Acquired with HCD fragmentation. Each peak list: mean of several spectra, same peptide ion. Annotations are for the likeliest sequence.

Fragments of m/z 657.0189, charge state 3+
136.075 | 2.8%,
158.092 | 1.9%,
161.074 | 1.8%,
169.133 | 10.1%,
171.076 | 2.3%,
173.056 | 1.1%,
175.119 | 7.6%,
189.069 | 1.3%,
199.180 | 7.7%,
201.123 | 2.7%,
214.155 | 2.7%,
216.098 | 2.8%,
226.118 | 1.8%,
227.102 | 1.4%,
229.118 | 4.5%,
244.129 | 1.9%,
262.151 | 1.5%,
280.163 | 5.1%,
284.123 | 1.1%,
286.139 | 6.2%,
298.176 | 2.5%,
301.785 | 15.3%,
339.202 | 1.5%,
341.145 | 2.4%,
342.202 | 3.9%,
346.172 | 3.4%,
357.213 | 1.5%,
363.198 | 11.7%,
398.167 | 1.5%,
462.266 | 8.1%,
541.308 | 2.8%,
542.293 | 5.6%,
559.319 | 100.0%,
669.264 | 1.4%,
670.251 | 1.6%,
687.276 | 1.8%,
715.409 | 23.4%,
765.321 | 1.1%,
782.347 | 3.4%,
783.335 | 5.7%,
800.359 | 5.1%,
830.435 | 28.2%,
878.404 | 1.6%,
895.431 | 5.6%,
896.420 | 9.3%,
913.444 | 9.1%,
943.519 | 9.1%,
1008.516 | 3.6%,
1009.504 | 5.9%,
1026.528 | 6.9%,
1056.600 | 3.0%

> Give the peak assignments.
175.119 y1, 262.151 y2, 363.198 y3, 462.266 y4, 559.319 y5, 280.163 y5(2+), 715.409 y7, 830.435 y8, 943.519 y9, 1056.600 y10, 189.069 b2, 687.276 b7, 800.359 b8, 913.444 b9, 1026.528 b10, 158.092 y1-NH3, 346.172 y3-NH3, 541.308 y5-H2O, 542.293 y5-NH3, 669.264 b7-H2O, 670.251 b7-NH3, 782.347 b8-H2O, 783.335 b8-NH3, 895.431 b9-H2O, 896.420 b9-NH3, 1008.516 b10-H2O, 1009.504 b10-NH3, 161.074 a2, 173.056 internal DG, 201.123 internal VT, 216.098 internal NT, 227.102 internal PE, 229.118 internal ID, 284.123 internal GPE, 286.139 internal IDG, 298.176 internal PVT, 341.145 internal PEN, 342.202 internal LID, 398.167 internal GPEN

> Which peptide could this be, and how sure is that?
GMGPENTLILIDGVPVTSR
Chance of being right: 99%
Could also be: none in contention

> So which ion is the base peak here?
The signal at m/z 559.319 corresponds to y5, namely the last 5 residues (PVTSR), charge 1+.

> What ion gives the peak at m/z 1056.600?
m/z 1056.600 is y10: the last 10 residues (LIDGVPVTSR), charge 1+.

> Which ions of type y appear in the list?
y1, y2, y3, y4, y5, y7, y8, y9 and y10.

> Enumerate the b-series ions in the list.
b2, b7, b8, b9 and b10.